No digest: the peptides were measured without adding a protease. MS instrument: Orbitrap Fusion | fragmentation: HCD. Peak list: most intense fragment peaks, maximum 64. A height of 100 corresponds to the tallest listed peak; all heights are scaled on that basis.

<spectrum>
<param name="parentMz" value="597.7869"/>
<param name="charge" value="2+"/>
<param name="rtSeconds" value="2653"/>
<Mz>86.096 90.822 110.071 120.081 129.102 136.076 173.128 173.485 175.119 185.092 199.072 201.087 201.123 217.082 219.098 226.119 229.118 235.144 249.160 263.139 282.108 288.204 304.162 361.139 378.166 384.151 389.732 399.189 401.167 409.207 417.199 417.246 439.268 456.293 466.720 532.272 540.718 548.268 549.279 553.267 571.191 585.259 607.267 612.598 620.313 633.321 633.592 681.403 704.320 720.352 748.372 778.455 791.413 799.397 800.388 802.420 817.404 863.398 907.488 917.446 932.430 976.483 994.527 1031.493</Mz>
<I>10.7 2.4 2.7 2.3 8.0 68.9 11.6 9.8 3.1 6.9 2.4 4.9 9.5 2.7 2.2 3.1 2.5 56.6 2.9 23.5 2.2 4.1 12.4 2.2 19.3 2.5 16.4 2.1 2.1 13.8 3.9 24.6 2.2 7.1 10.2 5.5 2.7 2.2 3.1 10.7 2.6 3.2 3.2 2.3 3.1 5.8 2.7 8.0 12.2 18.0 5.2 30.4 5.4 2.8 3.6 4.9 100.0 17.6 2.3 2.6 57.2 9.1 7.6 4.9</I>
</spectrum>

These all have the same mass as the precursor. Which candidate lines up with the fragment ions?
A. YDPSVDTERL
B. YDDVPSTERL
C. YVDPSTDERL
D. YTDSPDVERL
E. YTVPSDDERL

YVDPSTDERL, option C. b and y ions that find a matching peak: 4 for A, 3 for B, 12 for C, 3 for D and 5 for E.

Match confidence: secure, 99%
Matched peaks: {"y2": 288.204, "y3": 417.246, "y4": 532.272, "y5": 633.321, "y6": 720.352, "y7": 817.404, "y7(2+)": 409.207, "y8": 932.430, "y8(2+)": 466.720, "y9": 1031.493, "b2": 263.139, "b3": 378.166, "y7-H2O": 799.397, "a2": 235.144, "internal PS": 185.092, "internal TD-H2O": 199.072, "internal TD": 217.082, "internal VDPS": 399.189, "internal DPST": 401.167, "Imm-L/I": 86.096, "Imm-Y": 136.076}